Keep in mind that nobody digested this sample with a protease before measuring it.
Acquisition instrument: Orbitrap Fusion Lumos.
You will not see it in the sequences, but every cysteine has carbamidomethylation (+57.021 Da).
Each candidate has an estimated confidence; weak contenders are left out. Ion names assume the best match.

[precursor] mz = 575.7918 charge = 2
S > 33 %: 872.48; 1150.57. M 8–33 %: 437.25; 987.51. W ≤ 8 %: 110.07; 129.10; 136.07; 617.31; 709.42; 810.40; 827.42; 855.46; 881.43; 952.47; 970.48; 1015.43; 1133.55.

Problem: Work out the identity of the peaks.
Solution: y(5) (617.31) | y(7) (872.48) | y(8) (987.51) | b(6) (827.42) | y(7)-NH3 (855.46) | y(8)-NH3 (970.48) | b(6)-NH3 (810.40) | b(7)-NH3 (881.43) | b(8)-NH3 (952.47) | prec (1150.57) | H immonium (110.07) | Y immonium (136.07)

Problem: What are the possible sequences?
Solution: YDVRHRAAY
Match confidence: 99%
Close rivals: none

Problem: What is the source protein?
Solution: Structural maintenance of chromosomes protein 6 (SMC6, Q96SB8, Homo sapiens), residues 572 to 580.

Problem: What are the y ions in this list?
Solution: y5, y7 and y8.